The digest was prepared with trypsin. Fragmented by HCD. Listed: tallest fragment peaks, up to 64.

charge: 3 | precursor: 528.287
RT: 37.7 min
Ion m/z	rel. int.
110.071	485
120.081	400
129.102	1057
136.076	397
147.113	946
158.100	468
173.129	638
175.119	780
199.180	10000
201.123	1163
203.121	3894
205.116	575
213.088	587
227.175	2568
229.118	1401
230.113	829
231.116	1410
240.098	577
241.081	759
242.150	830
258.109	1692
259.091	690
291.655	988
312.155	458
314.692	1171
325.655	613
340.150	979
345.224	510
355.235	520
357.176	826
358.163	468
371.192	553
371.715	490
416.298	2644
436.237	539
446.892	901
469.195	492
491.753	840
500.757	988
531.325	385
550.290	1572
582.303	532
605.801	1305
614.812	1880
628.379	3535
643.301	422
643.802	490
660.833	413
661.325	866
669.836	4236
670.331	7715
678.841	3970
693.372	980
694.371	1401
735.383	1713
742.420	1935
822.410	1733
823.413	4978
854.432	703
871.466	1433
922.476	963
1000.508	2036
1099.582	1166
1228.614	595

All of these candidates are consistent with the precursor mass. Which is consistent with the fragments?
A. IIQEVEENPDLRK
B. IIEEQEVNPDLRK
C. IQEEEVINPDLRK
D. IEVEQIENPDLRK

Final answer: A, IIQEVEENPDLRK. Matching the b and y ions to the spectrum gives 19 for A, 10 for B, 10 for C and 10 for D.

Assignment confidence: confident, 99%
Matched peaks:
129.102  y1-H2O
147.113  y1
199.180  a2
201.123  int EV-CO
213.088  int PD
227.175  b2
229.118  int EV
230.113  int QE-CO
240.098  int QE-H2O
241.081  int EE-H2O
242.150  int IQ
258.109  int QE
259.091  int EE
314.692  y5^2+
340.150  int EVE-H2O
355.235  b3
357.176  int QEV
358.163  int EVE
371.192  int IQE
371.715  y6^2+
416.298  y3
436.237  y7^2+
491.753  y8-H2O^2+
500.757  y8^2+
531.325  y4
550.290  y9^2+
605.801  y10-H2O^2+
614.812  y10^2+
628.379  y5
669.836  y11-H2O^2+
670.331  y11-NH3^2+
678.841  y11^2+
694.371  b6-H2O
735.383  y12^2+
742.420  y6
823.413  b7-H2O
854.432  y7-NH3
871.466  y7
1000.508  y8
1099.582  y9
1228.614  y10